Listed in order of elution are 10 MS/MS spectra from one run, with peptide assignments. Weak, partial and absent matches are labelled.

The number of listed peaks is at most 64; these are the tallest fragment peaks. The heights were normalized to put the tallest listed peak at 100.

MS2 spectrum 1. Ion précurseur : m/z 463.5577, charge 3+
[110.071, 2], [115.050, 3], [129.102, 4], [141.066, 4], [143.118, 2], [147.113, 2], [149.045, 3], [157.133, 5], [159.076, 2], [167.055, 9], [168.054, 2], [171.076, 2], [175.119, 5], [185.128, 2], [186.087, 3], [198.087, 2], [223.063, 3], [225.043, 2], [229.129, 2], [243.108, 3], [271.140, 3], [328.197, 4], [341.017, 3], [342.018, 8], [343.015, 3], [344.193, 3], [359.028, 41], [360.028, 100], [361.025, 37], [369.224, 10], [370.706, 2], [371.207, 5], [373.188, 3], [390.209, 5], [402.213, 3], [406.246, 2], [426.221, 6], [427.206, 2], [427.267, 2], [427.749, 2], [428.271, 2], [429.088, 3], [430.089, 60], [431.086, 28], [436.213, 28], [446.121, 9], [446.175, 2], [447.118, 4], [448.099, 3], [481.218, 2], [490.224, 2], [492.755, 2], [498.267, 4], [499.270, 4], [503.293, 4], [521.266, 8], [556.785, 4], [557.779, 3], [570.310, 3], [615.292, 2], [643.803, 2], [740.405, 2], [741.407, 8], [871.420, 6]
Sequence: not identified
Observed mass: 1387.651 Da

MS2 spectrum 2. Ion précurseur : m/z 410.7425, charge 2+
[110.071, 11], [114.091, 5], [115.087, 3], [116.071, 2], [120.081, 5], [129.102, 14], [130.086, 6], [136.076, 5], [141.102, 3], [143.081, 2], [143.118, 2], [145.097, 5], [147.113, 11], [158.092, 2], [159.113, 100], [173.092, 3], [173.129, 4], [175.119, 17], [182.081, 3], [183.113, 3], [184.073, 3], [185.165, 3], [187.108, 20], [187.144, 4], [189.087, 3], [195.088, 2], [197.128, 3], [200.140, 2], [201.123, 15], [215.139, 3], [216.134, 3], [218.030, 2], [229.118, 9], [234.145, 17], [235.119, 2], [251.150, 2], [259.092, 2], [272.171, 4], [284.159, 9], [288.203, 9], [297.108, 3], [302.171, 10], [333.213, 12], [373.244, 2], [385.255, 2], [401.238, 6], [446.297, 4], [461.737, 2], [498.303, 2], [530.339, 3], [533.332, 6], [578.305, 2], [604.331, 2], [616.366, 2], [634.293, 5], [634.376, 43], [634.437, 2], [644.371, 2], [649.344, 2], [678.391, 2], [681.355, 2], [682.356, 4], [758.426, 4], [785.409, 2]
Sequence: SVTSIVSK (firm)
Chemical formula: C35H65N9O13
Backbone bonds with an ion: 6 of 7
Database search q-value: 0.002
Observed mass: 819.470 Da
Peak annotations:
  147.113 y1+
  234.145 y2+
  333.213 y3+
  446.297 y4+
  533.332 y5+
  634.376 y6+
  187.108 b2+
  129.102 y1-H2O+
  130.086 y1-NH3+
  216.134 y2-H2O+
  215.139 y4-NH3++
  616.366 y6-H2O+
  159.113 a2+
  173.129 internal VT-CO
  183.113 internal VT-H2O
  189.087 internal TS
  201.123 internal VT
  284.159 internal TSI-H2O
  302.171 internal TSI
  401.238 internal VTSI

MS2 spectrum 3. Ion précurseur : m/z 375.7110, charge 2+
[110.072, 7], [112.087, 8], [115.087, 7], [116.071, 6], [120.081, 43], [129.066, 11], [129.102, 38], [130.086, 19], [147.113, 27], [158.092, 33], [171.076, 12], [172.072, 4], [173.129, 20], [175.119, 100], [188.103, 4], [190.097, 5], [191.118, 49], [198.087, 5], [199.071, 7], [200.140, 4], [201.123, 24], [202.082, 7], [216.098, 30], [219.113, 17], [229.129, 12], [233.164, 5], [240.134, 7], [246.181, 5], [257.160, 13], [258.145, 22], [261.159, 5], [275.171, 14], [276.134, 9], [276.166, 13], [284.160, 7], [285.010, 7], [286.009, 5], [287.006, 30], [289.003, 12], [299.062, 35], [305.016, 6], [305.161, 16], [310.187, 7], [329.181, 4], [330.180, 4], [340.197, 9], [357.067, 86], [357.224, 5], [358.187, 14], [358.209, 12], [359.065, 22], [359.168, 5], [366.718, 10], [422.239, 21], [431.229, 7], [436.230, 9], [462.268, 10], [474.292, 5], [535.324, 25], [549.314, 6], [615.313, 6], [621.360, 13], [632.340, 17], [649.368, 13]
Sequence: no reliable match
Observed mass: 749.407 Da

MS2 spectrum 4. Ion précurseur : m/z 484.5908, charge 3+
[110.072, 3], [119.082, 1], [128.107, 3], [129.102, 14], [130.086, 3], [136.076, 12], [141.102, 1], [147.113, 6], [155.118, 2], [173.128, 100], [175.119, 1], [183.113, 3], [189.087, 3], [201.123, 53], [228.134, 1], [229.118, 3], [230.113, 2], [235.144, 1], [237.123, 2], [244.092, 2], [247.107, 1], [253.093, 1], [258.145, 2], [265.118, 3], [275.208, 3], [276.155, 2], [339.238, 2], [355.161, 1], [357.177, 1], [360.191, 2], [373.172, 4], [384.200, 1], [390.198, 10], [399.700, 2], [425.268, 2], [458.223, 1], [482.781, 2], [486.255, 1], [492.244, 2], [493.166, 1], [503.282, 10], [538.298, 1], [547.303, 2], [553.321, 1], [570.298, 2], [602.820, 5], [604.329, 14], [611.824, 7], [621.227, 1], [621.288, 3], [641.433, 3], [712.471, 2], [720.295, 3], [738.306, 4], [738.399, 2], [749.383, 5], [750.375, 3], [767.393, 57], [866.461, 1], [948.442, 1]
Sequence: no peptide assigned
Observed mass: 1450.751 Da
Seems to contain ions of: TVYTLNEK [z=2] - y1+ 147.113, b2+ 201.123, y2+ 276.155, y3+ 390.198, y4+ 503.282, y5+ 604.329, y6+ 767.393, y7+ 866.461

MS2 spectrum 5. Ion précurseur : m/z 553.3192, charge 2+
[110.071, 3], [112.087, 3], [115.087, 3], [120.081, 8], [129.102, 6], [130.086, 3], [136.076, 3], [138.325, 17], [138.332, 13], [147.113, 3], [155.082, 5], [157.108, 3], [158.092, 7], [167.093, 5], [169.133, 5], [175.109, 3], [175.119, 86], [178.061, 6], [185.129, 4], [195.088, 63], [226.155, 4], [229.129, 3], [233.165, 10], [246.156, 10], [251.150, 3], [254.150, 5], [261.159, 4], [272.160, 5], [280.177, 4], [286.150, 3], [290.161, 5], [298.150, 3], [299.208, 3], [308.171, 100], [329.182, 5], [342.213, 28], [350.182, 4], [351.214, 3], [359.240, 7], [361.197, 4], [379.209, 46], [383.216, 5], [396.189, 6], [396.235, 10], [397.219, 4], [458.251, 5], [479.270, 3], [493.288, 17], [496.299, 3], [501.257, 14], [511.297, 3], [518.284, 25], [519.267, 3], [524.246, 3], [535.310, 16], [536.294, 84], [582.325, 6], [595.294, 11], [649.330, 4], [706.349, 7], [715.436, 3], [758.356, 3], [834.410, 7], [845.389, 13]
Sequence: unassigned
Observed mass: 1104.624 Da

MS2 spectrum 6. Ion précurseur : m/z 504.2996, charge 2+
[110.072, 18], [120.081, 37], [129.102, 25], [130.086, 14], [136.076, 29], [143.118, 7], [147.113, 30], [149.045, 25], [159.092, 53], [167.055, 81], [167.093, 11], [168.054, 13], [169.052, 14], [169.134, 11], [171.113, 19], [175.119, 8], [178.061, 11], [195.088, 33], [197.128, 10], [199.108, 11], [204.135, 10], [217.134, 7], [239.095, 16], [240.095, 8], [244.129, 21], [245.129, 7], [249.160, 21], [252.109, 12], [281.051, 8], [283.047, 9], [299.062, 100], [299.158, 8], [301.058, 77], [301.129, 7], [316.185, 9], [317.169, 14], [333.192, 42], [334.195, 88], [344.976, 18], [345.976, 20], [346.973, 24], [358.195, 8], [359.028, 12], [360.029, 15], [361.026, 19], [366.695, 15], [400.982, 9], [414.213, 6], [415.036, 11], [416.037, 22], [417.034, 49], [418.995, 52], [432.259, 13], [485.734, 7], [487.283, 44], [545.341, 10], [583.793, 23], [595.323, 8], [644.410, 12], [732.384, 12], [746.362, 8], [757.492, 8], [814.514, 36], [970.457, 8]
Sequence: none found
Observed mass: 1006.585 Da

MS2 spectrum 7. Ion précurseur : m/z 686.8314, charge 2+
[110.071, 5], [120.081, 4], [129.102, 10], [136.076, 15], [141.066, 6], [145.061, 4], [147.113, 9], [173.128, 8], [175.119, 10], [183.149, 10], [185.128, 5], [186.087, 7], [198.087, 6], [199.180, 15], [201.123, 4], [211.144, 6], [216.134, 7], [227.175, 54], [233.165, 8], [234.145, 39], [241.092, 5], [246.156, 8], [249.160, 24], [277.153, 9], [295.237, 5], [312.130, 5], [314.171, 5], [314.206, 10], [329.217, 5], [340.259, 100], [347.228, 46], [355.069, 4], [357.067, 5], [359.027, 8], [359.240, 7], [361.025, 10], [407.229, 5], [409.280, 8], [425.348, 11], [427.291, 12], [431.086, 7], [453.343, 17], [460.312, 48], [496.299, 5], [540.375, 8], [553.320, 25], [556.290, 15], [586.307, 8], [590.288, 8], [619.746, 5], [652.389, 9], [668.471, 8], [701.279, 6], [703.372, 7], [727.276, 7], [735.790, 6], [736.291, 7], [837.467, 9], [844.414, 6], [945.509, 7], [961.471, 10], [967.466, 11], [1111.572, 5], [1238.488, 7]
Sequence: unknown
Observed mass: 1371.648 Da

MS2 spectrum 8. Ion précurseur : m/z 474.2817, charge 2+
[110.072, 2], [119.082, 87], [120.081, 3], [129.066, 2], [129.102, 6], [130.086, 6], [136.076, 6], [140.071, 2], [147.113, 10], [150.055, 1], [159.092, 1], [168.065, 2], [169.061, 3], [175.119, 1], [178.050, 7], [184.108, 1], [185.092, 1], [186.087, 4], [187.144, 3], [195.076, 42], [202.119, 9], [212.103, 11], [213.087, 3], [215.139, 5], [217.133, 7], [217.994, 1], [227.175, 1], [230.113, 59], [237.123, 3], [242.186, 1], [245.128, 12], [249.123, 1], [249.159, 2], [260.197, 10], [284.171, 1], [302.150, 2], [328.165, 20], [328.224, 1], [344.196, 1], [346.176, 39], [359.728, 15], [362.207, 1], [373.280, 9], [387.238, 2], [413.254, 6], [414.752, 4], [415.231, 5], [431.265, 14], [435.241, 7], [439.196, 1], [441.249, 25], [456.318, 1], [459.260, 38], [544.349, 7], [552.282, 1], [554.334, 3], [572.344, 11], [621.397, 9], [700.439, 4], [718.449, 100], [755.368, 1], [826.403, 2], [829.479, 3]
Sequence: TQPFTIIK (good)
Chemical formula: C45H74N10O12
Backbone bonds with an ion: 5 of 7
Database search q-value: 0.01
Observed mass: 946.549 Da
Peak annotations:
  147.113 y1+
  260.197 y2+
  373.280 y3+
  621.397 y5+
  718.449 y6+
  359.728 y6++
  230.113 b2+
  129.102 y1-H2O+
  130.086 y1-NH3+
  242.186 y2-H2O+
  456.318 y4-H2O+
  700.439 y6-H2O+
  829.479 y7-NH3+
  414.752 y7-H2O++
  212.103 b2-H2O+
  213.087 b2-NH3+
  202.119 a2+
  328.165 internal PFT-H2O
  328.224 internal TII
  344.196 internal FTI-H2O
  346.176 internal PFT
  362.207 internal FTI
  459.260 internal PFTI
  572.344 internal PFTII
  120.081 imm F

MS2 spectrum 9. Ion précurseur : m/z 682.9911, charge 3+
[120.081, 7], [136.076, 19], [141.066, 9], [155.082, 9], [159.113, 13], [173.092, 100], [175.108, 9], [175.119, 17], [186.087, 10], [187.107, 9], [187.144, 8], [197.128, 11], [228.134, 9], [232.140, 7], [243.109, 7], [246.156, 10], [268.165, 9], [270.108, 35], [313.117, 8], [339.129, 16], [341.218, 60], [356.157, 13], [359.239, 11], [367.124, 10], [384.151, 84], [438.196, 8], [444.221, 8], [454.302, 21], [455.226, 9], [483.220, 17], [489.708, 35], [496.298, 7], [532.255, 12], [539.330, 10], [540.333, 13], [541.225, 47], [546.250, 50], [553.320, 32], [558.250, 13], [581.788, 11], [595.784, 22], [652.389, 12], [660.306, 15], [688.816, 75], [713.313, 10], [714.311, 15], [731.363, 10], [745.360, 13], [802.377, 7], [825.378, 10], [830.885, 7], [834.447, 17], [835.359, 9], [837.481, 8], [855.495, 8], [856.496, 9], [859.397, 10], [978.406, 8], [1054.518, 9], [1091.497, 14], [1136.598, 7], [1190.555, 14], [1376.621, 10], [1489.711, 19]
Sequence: no reliable match
Observed mass: 2045.951 Da

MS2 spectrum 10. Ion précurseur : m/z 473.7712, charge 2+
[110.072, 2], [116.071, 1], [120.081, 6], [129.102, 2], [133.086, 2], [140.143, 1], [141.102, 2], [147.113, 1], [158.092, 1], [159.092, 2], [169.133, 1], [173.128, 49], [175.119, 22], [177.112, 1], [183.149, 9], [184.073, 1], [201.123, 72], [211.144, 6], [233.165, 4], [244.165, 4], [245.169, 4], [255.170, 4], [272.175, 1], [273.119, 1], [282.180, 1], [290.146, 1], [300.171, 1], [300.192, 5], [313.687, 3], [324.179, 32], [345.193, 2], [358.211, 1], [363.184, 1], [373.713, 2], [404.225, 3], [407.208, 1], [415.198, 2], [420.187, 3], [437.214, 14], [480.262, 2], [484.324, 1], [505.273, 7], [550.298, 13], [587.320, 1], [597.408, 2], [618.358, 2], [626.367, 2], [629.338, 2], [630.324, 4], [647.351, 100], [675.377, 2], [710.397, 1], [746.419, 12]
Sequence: SLVPLFDR (good)
Chemical formula: C44H71N11O12
Backbone bonds with an ion: 6 of 7
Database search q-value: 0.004
Observed mass: 945.528 Da
Peak annotations:
  175.119 y1+
  290.146 y2+
  437.214 y3+
  550.298 y4+
  647.351 y5+
  324.179 y5++
  746.419 y6+
  373.713 y6++
  201.123 b2+
  300.192 b3+
  158.092 y1-NH3+
  273.119 y2-NH3+
  420.187 y3-NH3+
  629.338 y5-H2O+
  630.324 y5-NH3+
  282.180 b3-H2O+
  173.128 a2+
  183.149 internal PL-CO
  211.144 internal PL
  358.211 internal PLF
  120.081 imm F

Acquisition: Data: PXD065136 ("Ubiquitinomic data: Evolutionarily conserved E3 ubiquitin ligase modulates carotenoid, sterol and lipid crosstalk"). Taxon: Phaffia rhodozyma. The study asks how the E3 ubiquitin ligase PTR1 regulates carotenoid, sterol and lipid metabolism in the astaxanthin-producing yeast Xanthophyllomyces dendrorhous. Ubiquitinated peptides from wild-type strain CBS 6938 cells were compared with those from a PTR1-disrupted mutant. Experimental condition: strain: CBS 6938; material: cells; time: 12 h culture; extract: K-ε-GG ubiquitin remnant peptide enrichment. enzyme=trypsin. Peptides were fragmented with HCD and the spectra were recorded on Q Exactive HF-X.